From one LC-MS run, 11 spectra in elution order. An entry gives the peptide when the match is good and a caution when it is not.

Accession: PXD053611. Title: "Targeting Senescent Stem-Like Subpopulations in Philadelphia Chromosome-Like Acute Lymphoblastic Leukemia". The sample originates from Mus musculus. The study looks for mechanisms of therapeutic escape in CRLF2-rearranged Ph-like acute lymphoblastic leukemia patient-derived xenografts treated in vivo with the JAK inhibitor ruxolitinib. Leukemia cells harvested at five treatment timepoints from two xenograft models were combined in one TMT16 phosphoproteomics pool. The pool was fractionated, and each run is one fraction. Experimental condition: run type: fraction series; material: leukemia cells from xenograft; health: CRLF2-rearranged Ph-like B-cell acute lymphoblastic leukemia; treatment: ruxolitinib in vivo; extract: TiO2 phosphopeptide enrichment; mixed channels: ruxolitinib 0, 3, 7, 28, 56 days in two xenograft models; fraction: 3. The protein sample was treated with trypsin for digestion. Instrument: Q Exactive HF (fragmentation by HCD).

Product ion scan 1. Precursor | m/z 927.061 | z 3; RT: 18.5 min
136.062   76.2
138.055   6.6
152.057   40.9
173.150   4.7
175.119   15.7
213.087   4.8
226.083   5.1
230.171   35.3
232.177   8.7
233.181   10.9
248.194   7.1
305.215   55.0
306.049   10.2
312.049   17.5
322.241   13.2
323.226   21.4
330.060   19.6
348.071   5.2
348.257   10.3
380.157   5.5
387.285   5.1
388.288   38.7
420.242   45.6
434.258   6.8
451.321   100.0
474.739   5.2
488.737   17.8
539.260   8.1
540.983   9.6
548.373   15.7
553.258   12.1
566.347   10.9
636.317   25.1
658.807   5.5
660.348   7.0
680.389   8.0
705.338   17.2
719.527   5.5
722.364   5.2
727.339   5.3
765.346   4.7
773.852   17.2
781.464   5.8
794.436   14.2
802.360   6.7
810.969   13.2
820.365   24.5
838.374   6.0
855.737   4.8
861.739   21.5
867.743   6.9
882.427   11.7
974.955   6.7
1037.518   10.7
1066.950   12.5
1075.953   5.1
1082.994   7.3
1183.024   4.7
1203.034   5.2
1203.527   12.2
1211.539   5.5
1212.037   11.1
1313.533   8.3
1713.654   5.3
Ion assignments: y1 (451.321), y2 (566.347), y3 (680.389), y4 (794.436), y7 (1037.518), b1 (420.242), b3 (636.317), y14-H3PO4++ (882.427), b4-H3PO4 (705.338), b5-H3PO4 (820.365), b6-H3PO4++ (488.737), b7-H3PO4++ (553.258), b9-H2O (1313.533), cleaved tag (305.215)
Best match: (+304.21)-DTDS(+79.97)DREAGTET(+79.97)GGENNDK(+304.21)
ID confidence: 0.50
Other contenders: (+304.21)-DTDS(+79.97)DREAGT(+79.97)ETGGENNDK(+304.21) (confidence 0.50)
Localization is not certain.
Protein: Histone-lysine N-methyltransferase EZH2 (Ezh2, Q61188)
Protein's organism: Mus musculus

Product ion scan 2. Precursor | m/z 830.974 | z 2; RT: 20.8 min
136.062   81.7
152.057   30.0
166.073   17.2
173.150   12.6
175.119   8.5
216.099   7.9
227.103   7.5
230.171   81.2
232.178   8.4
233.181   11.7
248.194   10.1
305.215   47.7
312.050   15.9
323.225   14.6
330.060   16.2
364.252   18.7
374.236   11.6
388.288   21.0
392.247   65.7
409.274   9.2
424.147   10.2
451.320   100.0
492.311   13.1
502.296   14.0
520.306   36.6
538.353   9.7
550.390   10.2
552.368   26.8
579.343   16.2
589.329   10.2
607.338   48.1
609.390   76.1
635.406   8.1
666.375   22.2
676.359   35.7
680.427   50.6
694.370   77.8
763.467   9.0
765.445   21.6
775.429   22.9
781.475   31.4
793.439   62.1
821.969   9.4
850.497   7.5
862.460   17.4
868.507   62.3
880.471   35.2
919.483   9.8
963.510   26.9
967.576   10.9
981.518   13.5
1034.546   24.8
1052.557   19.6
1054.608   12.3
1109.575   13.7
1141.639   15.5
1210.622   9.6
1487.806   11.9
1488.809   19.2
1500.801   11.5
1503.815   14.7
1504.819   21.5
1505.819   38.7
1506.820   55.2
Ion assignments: y1 (451.320), y2 (552.368), y3 (609.390), y4 (680.427), y5 (781.475), y6 (868.507), y7 (967.576), y8 (1054.608), y9 (1141.639), b1 (392.247), b2 (520.306), b3 (607.338), b4 (694.370), b5 (793.439), b6 (880.471), b7 (981.518), b8 (1052.557), b9 (1109.575), b10 (1210.622), y5-H2O (763.467), y6-H2O (850.497), b2-H2O (502.296), b3-H2O (589.329), b4-H2O (676.359), b5-H2O (775.429), b6-H2O (862.460), b7-H2O (963.510), b8-H2O (1034.546), a1 (364.252), a2 (492.311), a3 (579.343), a4 (666.375), a5 (765.445), p-H2O++ (821.969), int QS (216.099), cleaved tag (305.215)
Best match: (+304.21)-SQSSVSTAGTK(+304.21)
ID confidence: 0.99
Protein: DNA topoisomerase 2-alpha (Top2a, Q01320)
Protein's organism: Mus musculus
Stretches of unproven order: none

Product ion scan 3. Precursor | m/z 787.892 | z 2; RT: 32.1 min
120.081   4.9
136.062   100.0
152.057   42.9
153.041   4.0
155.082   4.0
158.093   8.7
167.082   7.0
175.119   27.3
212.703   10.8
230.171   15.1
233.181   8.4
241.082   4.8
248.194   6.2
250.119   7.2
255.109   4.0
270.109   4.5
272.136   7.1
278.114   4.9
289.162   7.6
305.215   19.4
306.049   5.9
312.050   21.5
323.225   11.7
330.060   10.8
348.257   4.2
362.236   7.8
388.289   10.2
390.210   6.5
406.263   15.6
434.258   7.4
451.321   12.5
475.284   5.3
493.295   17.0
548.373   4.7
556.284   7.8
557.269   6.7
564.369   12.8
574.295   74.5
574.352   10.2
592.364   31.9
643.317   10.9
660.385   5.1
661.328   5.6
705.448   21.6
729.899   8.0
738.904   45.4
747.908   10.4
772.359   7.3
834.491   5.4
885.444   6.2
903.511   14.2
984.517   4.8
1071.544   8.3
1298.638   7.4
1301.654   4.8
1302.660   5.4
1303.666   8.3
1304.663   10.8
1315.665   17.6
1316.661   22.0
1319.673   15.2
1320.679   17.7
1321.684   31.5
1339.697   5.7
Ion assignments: y1 (175.119), y2 (289.162), y3 (390.210), y5 (574.295), b1 (406.263), b2 (493.295), b3 (592.364), b4 (705.448), b5 (834.491), y1-NH3 (158.093), y2-NH3 (272.136), y5-H2O (556.284), y5-NH3 (557.269), y6-H3PO4 (643.317), y7-H3PO4 (772.359), y8-H3PO4 (885.444), y9-H3PO4 (984.517), y10-H3PO4 (1071.544), b2-H2O (475.284), b3-H2O (574.352), b6-H3PO4 (903.511), a3 (564.369), p-H3PO4++ (738.904), cleaved tag (305.215)
Best match: (+304.21)-TSVIES(+79.97)PSTNR
ID confidence: 0.99
Protein: Nuclear receptor-interacting protein 1 (Nrip1, Q8CBD1)
Protein's organism: Mus musculus
Stretches of unproven order: P7-S8

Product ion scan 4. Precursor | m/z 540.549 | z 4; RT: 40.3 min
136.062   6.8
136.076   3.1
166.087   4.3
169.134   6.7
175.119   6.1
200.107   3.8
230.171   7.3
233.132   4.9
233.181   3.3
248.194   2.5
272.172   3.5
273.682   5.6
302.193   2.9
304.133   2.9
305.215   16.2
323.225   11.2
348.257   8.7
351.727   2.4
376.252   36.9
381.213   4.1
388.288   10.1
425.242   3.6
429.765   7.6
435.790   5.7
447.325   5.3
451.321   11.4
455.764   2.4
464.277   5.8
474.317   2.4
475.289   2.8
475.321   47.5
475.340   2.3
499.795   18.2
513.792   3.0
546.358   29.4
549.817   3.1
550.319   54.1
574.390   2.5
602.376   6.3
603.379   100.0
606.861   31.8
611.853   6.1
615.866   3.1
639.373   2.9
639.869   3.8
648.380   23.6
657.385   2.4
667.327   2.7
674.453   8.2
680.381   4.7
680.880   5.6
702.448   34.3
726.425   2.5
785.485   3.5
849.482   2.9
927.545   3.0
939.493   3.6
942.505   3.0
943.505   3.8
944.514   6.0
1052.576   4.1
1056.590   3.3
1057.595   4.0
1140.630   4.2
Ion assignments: y1 (451.321), y4++ (429.765), b1 (376.252), b2 (475.321), b3 (546.358), b4 (603.379), b5 (702.448), b6 (849.482), y5-H3PO4 (927.545), y5-H3PO4++ (464.277), y6-H3PO4++ (499.795), y7-H3PO4++ (550.319), y8-H3PO4++ (606.861), y9-H3PO4++ (680.381), b6-CH4SO (785.485), a1 (348.257), a2 (447.325), a5 (674.453), int GVM(+15.99) (304.133), cleaved tag (305.215), y9-H3PO4++ 13C (680.880)
Best match: (+304.21)-AVAGVM(+15.99)ITAS(+79.97)HNRK(+304.21)
ID confidence: 0.99
Protein: Glucose 1,6-bisphosphate synthase (Pgm2l1, Q8CAA7)
Protein's organism: Mus musculus
Stretches of unproven order: I7-S10, H11-R13

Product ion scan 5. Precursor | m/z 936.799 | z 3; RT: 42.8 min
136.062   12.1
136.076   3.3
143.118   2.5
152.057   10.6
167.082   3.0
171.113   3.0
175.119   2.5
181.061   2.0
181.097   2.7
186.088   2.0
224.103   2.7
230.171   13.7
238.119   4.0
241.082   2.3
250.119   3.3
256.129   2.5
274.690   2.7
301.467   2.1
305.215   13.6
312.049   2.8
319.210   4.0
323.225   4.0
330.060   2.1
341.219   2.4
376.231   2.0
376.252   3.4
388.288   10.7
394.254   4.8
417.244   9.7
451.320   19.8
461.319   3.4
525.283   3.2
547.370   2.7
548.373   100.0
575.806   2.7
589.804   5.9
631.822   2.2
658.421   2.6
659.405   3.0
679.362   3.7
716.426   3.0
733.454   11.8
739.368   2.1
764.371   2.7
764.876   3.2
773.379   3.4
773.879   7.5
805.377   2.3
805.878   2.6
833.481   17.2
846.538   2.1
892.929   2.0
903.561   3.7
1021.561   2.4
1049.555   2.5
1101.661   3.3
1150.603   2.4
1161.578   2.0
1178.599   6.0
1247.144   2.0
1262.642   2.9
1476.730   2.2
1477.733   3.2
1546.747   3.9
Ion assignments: y1 (451.320), y2 (548.373), y2++ (274.690), y4 (733.454), y5 (846.538), y6 (903.561), y8 (1101.661), b1 (461.319), b5 (833.481), b5++ (417.244), b7 (1049.555), b7++ (525.283), b8 (1178.599), b8++ (589.804), y3-H2O (658.421), y3-NH3 (659.405), y4-NH3 (716.426), b8-NH3 (1161.578), b11-CH4SO (1476.730), b12-H3PO4++ (805.377), a7 (1021.561), a8 (1150.603), int GL-CO (143.118), int GL (171.113), int GQ (186.088), int PTG-H2O (238.119), int PTG (256.129), cleaved tag (305.215), b12-H3PO4++ 13C (805.878), b11-CH4SO 13C (1477.733)
Best match: (+304.21)-RLSGDSEEM(+15.99)SQS(+79.97)PTGLGQPK(+304.21)
ID confidence: 0.85
Other contenders: (+304.21)-RLSGDSEEM(+15.99)S(+79.97)QSPTGLGQPK(+304.21) (confidence 0.10)
Localization is not certain.
Protein: Bromodomain adjacent to zinc finger domain protein 2A (Baz2a, Q91YE5)
Protein's organism: Mus musculus
Stretches of unproven order: L2-D5, S6-E7, M9-S12, P13-T14, G17-Q18

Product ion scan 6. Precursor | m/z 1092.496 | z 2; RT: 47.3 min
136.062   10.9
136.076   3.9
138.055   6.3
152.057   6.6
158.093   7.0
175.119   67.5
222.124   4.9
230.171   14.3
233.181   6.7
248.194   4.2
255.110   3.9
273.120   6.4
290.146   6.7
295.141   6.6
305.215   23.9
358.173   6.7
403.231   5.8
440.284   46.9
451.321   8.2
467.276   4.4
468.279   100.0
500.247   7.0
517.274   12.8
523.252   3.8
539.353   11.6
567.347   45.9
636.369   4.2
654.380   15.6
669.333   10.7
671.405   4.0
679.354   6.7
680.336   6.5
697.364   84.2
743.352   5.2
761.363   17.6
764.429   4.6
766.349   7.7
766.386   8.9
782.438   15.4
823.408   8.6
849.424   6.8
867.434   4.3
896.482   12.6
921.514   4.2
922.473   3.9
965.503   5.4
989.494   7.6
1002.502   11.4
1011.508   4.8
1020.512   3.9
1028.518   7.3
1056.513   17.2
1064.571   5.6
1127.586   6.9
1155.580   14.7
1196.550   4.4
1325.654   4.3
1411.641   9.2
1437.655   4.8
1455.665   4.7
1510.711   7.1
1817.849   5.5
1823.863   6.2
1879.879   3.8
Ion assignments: y1 (175.119), y2 (290.146), y3 (403.231), y4 (517.274), y6 (761.363), b1 (468.279), b2 (567.347), b3 (654.380), b4 (782.438), b5 (896.482), b6 (1056.513), b7 (1155.580), y1-NH3 (158.093), y2-NH3 (273.120), y4-NH3 (500.247), y6-CH4SO (697.364), y6-H2O (743.352), b3-H2O (636.369), b4-H2O (764.429), b9-H3PO4 (1325.654), a1 (440.284), a2 (539.353), a6 (1028.518), a7 (1127.586), immonium Y (136.076), cleaved tag (305.215)
Best match: (+304.21)-YVSQNC(+57.02)VTS(+79.97)PM(+15.99)NIDR
ID confidence: 0.95
Protein: Histone-lysine N-methyltransferase EHMT1 (Ehmt1, Q5DW34)
Protein's organism: Mus musculus
Stretches of unproven order: T8-S9, P10-M11

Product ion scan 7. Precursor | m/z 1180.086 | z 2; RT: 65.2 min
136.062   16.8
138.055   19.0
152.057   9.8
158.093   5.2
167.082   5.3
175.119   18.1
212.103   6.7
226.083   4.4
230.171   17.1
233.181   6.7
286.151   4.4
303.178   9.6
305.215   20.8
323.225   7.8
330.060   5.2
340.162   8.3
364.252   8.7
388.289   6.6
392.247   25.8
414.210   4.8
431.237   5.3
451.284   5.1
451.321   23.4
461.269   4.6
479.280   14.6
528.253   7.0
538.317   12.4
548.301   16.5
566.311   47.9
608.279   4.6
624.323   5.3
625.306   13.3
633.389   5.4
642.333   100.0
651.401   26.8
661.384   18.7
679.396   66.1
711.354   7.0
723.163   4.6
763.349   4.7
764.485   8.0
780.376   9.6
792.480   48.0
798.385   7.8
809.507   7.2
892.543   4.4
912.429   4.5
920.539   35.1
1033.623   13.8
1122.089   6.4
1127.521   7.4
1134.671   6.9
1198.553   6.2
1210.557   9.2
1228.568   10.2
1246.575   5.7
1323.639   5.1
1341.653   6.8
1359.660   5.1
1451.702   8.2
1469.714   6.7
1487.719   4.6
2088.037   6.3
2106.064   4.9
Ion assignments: y1 (175.119), y2 (303.178), y3 (431.237), y5 (642.333), b1 (392.247), b2 (479.280), b3 (566.311), b4 (679.396), b5 (792.480), b6 (920.539), b7 (1033.623), b8 (1134.671), y1-NH3 (158.093), y2-NH3 (286.151), y3-NH3 (414.210), y4-NH3 (528.253), y5-NH3 (625.306), y6-H3PO4 (711.354), y7-H3PO4 (798.385), y8-H3PO4 (912.429), y10-H3PO4 (1127.521), y11-H3PO4 (1228.568), y12-H3PO4 (1341.653), y13-H3PO4 (1469.714), b2-H2O (461.269), b3-H2O (548.301), b4-H2O (661.384), a1 (364.252), a2 (451.284), a3 (538.317), a4 (651.401), a5 (764.485), a6 (892.543), int PN (212.103), int PNQ (340.162), cleaved tag (305.215)
Best match: (+304.21)-SSSLIQLTSQNSS(+79.97)PNQQR
ID confidence: 0.98
Protein: Cleavage and polyadenylation specificity factor subunit 4 (Cpsf4, E0CXT7)
Protein's organism: Mus musculus
Stretches of unproven order: S9-S13, P14-N15

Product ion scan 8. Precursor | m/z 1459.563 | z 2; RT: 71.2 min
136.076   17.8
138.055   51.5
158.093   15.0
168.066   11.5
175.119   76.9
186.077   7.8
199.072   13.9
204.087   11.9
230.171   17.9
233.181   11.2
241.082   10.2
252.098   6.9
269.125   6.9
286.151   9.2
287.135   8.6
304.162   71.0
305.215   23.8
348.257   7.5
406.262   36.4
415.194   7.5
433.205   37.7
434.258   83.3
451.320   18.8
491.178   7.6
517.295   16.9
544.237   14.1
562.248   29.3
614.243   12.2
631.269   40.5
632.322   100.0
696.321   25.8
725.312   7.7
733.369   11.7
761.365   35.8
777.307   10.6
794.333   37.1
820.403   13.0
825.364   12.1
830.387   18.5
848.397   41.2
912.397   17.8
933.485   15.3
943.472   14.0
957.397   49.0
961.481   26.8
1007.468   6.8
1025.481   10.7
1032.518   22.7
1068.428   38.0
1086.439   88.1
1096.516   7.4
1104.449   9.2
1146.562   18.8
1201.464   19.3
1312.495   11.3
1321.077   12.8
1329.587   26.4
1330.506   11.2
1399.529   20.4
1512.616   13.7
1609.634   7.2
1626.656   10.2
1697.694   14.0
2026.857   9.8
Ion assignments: y1 (175.119), y2 (304.162), y3 (433.205), y4 (562.248), b1 (434.258), b3 (696.321), b4 (825.364), b5 (912.397), b6 (1025.481), b7 (1096.516), y1-NH3 (158.093), y2-H2O (286.151), y2-NH3 (287.135), y3-H2O (415.194), y4-H2O (544.237), y5-H3PO4 (631.269), y6-H3PO4 (794.333), y7-H3PO4 (957.397), y8-H3PO4 (1086.439), y9-H3PO4 (1201.464), y10-H3PO4 (1330.506), b2-CH4SO (517.295), b3-CH4SO (632.322), b4-CH4SO (761.365), b5-CH4SO (848.397), b6-CH4SO (961.481), b6-H2O (1007.468), b7-CH4SO (1032.518), b8-CH4SO (1146.562), a1 (406.262), immonium Y (136.076), cleaved tag (305.215)
Best match: (+304.21)-EM(+15.99)DESLANLS(+79.97)EDEYYS(+79.97)EEER
ID confidence: 0.99
Protein: Lysine-specific histone demethylase 1A (Kdm1a, Q6ZQ88)
Protein's organism: Mus musculus
Stretches of unproven order: M2-D3, N8-S16

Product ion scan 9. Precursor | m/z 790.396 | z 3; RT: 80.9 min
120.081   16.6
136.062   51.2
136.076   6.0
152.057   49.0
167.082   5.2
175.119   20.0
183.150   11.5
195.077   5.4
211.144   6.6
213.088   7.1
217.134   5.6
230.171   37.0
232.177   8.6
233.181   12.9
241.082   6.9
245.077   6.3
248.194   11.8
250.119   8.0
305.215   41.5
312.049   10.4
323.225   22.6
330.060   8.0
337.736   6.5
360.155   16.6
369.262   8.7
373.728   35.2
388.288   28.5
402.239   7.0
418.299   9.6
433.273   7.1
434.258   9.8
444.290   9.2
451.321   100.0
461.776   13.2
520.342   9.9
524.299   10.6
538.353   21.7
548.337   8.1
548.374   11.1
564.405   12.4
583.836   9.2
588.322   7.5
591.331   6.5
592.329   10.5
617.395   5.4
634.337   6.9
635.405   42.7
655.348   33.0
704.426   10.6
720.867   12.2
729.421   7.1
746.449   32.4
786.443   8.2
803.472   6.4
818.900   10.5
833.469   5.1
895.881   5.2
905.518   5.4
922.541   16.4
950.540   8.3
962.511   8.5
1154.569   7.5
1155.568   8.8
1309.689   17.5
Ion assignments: y1 (451.321), y2 (538.353), y3 (635.405), b4 (746.449), b4++ (373.728), b5 (803.472), b5++ (402.239), b6 (950.540), b7++ (524.299), b9 (1309.689), b9++ (655.348), y2-H2O (520.342), y3-H2O (617.395), y4-H3PO4 (704.426), y5-H3PO4 (833.469), y6-H3PO4 (962.511), b4-NH3 (729.421), b5-NH3 (786.443), b12-H3PO4++ (818.900), a6 (922.541), int DE (245.077), int PFD (360.155), immonium F (120.081), cleaved tag (305.215)
Best match: (+304.21)-RIGDGFPFDEES(+79.97)PSK(+304.21)
ID confidence: 0.99
Protein: DNA helicase B (Helb, Q6NVF4)
Protein's organism: Mus musculus
Stretches of unproven order: R1-D4, F8-D9, E10-S12

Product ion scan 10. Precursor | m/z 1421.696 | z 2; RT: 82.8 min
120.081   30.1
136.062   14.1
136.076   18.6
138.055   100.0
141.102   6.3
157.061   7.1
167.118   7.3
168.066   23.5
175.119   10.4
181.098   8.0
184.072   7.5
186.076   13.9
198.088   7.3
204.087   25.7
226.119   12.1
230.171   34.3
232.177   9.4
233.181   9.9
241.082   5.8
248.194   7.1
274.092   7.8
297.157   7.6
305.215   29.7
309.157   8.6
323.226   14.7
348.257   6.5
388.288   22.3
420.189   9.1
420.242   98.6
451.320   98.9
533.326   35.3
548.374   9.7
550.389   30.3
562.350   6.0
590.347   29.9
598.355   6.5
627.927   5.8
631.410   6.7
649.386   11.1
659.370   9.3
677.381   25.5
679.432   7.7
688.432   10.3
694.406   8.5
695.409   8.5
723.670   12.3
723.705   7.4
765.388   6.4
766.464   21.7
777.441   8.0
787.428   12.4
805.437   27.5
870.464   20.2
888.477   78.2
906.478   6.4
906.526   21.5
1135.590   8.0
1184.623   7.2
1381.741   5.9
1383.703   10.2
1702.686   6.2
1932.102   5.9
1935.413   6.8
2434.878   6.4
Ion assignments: y1 (451.320), y2 (550.389), y3 (679.432), y4 (766.464), b1 (420.242), b2 (533.326), b3 (590.347), b4 (677.381), b5 (805.437), y6-CH4SO (906.526), y8-CH4SO (1135.590), y10-CH4SO (1383.703), b4-H2O (659.370), b5-H2O (787.428), b6-H3PO4 (888.477), b9-H3PO4 (1184.623), a3 (562.350), a4 (649.386), a5 (777.441), int PQ (226.119), int PQA (297.157), immonium F (120.081), cleaved tag (305.215)
Best match: (+304.21)-DLGSQT(+79.97)PQALTFNDGM(+15.99)SEVK(+304.21)
ID confidence: 0.90
Other contenders: (+304.21)-DLGSQTPQALT(+79.97)FNDGM(+15.99)SEVK(+304.21) (confidence 0.10)
Localization is not certain.
Protein: Zinc finger and BTB domain-containing protein 14 (Zbtb14, Q08376)
Protein's organism: Mus musculus
Stretches of unproven order: T6-M16

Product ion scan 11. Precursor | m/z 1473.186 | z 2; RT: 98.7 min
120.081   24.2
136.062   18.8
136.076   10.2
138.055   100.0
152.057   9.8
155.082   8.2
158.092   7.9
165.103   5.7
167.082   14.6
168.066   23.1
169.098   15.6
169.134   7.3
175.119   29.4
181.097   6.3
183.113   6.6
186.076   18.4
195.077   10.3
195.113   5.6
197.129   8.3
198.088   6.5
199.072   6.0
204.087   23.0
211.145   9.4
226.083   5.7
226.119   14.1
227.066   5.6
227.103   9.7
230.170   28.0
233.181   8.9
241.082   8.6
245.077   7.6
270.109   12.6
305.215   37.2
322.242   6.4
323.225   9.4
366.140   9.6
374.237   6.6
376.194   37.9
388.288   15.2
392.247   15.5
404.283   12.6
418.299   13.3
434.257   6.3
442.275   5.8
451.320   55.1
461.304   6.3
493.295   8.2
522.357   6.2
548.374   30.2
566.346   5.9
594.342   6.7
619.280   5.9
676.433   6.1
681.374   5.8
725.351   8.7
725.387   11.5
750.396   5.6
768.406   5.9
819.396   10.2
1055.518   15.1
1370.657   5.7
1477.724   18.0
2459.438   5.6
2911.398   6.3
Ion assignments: y1 (175.119), y4 (376.194), y6 (619.280), y8 (819.396), b1 (392.247), b2 (493.295), b3 (594.342), b4 (681.374), b5 (768.406), b8 (1055.518), b11 (1370.657), y1-NH3 (158.092), y14-H3PO4 (1477.724), b5-H2O (750.396), a3 (566.346), immonium F (120.081), cleaved tag (305.215)
Best match: (+304.21)-STTSSATDSLDLS(+79.97)SEFLSLQDSGGR
ID confidence: 0.45
Other contenders: (+304.21)-STTSSATDSLDLSS(+79.97)EFLSLQDSGGR (confidence 0.45)
Localization is not certain.
Protein: ATPase family AAA domain-containing protein 2 (Atad2, G3X963)
Protein's organism: Mus musculus